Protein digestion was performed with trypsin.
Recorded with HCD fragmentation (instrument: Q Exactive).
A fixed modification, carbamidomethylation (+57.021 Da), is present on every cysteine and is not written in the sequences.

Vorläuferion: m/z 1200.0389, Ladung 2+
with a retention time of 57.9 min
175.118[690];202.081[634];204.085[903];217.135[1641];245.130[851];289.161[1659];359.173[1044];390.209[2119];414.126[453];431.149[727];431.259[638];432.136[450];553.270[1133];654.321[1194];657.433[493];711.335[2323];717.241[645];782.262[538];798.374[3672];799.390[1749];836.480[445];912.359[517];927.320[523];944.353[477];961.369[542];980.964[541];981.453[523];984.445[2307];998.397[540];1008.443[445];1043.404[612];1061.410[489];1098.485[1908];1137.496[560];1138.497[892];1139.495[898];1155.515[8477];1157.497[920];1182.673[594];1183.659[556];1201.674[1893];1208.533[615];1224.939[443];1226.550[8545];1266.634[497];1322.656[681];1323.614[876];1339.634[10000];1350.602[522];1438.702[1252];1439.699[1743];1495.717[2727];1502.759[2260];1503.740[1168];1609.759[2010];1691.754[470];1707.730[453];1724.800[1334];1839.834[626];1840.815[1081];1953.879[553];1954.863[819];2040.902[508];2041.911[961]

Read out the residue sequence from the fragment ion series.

Precursor m/z = 1200.0389, charge = 2+, neutral mass = 2398.063 Da.

y-ion ladder, read starting at the C-terminus, from H2O plus a proton (19.018):
y1 175.118: +156.100 = R
y? 289.161: +114.043 = possibly N, or G + G
y? 390.209: +101.048 = T
y? 553.270: +163.061 = Y
y? 654.321: +101.051 = T
y? 711.335: +57.014 = G
y? 798.374: +87.039 = S
y? 984.445: +186.071 = W
y? 1098.485: +114.040 = N
y? 1155.515: +57.030 = G
y? 1226.550: +71.035 = A
y? 1339.634: +113.084 = L/I
y? 1438.702: +99.068 = V
y? 1495.717: +57.015 = G
y? 1609.759: +114.042 = N
y? 1724.800: +115.041 = D
y? 1839.834: +115.034 = D
y? 1953.879: +114.045 = N
y? 2040.902: +87.023 = S
End of the y ladder to MH+: 358.17 = unidentified residues

Stepping through the b ions from the N-terminus, beginning from a proton (1.007):
b2 245.130: +244.123 = a gap that may be F + P, or L/I + M (this step gives no order)
b3 359.173: +114.043 = N
b? 961.369: +602.196 = unidentified residues

That gives <gap 244.123>NSNDDNGVLAGNWSGTYT<gap 114.043>R; these steps do not settle the rest. Leu and Ile weigh the same, so both are written L.

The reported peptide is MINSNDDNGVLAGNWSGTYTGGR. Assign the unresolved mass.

Gap 244.123 -> MI (244.125)
Gap 114.043 -> GG (114.043)
The whole peptide comes to 2398.061 Da, against 2398.063 measured.

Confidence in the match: 99%
Marked peaks: 1339.634: y13+ | 1226.550: y12+ | 1155.515: y11+ | 798.374: y8+ | 1495.717: y15+ | 711.335: y7+ | 984.445: y9+ | 390.209: y4+ | 1609.759: y16+ | 1098.485: y10+ | 1439.699: y14+ 13C | 289.161: y3+ | 217.135: a2+ | 1724.800: y17+ | 1438.702: y14+ | 654.321: y6+ | 553.270: y5+ | 359.173: b3+ | 2041.911: y20+ 13C | 1139.495: y11-NH3+ 13C | 1138.497: y11-NH3+ | 245.130: b2+ | 431.149: int NSND | 175.118: y1+ | 202.081: int NS | 1839.834: y18+ | 1208.533: y12-H2O+ | 1043.404: b10-NH3+ | 1137.496: y11-H2O+ | 1953.879: y19+ | 961.369: b9+ | 2040.902: y20+ | 944.353: b9-NH3+ | 432.136: int SNDD